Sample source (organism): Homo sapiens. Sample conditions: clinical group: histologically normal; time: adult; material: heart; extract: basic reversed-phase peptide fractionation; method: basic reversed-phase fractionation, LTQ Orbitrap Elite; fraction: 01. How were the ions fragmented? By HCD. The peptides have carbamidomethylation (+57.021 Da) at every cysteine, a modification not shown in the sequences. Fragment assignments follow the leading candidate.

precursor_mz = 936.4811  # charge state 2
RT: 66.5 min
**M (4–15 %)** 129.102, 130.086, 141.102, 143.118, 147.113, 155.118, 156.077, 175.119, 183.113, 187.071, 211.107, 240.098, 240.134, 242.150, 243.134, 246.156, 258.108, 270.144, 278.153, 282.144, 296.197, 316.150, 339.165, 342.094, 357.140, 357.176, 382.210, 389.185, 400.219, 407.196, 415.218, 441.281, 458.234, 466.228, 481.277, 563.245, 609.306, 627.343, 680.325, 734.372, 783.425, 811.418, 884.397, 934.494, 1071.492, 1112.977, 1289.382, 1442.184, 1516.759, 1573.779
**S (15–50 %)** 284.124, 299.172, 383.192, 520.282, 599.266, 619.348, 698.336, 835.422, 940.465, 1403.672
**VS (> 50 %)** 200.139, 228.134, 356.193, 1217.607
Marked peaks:
- y1 +K, 147.11
- y2 +M, 278.15
- y3 +E, 407.20
- y4 +I, 520.28
- y5 +V, 619.35
- y6 +D, 734.37
- y7 +T, 835.42
- y8 +V, 934.49
- y11 +PGE, 1217.61
- y11²⁺, 609.31
- y13 +GE, 1403.67
- y14 +I, 1516.76
- y15 +G, 1573.78
- b2 +NI, 228.13
- b3 +A, 299.17
- b4 +G, 356.19
- y1-H2O, 129.10
- y1-NH3, 130.09
- y3-H2O, 389.19
- b2-NH3, 211.11
- b3-NH3, 282.14
- b4-NH3, 339.17
- a2, 200.14
- internal GE, 187.07
- internal IAG, 242.15
- internal IE, 243.13
- internal GEP, 284.12
- internal VTD, 316.15
- internal GIGE, 357.18
- internal PGEV, 383.19
- internal VTDV, 415.22
- internal PGEVTD, 599.27
Assignment: NIAGIGEPGEVTDVIEMK (prob. 0.99)
Molecular formula: C80H134N20O29S | Precursor error: +7.0 ppm | Matched intensity: 71% | Protein: Titin (TTN, Q8WZ42) | Position in protein: 17426-17443 | Precursor neutral mass: 1870.948 Da | Order not shown by the fragments: N1-I2, G6-E7, P8-E10